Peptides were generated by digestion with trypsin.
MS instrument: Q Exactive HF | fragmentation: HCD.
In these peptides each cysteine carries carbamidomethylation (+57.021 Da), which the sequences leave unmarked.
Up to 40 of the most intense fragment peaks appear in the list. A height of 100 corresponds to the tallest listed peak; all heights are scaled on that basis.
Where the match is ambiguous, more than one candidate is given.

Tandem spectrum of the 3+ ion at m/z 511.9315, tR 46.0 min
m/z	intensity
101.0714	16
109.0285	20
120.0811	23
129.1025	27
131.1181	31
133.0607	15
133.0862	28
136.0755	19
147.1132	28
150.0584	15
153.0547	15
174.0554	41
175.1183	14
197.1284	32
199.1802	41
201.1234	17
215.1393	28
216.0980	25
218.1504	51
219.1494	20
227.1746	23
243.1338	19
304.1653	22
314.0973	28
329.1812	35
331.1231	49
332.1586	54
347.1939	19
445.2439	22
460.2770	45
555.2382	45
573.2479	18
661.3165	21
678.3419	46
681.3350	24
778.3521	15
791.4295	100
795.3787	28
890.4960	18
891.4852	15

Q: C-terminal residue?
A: Lysine (K).

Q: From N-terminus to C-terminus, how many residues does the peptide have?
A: Length: 13 residues.

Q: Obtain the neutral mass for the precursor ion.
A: By the relation M = (m/z − 1.00728) × 3, M is 1532.773 Da.

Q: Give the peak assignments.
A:
  101.0714 imm(Q)
  129.1025 y1-H2O
  147.1132 y1
  201.1234 y2-NH3
  215.1393 a2
  216.0980 internal-SQ
  218.1504 y2
  243.1338 b2
  304.1653 internal-LW[+31.9898]-CO
  329.1812 y3-H2O
  331.1231 internal-SQD
  332.1586 internal-LW[+31.9898]
  347.1939 y3
  445.2439 internal-LW[+31.9898]I
  460.2770 y4
  555.2382 b5-H2O
  573.2479 b5
  661.3165 y5-NH3
  678.3419 y5
  791.4295 y6
  890.4960 y7

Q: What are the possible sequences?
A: ELSQDAVLW[+31.9898]IEAK
Confidence in the match: probable

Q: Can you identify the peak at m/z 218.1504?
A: m/z 218.1504, ion y2, the last 2 residues (AK), charge 1+.

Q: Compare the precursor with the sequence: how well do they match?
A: Theory gives m/z 511.9314; the error is then +0.3 ppm.

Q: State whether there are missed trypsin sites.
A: Zero.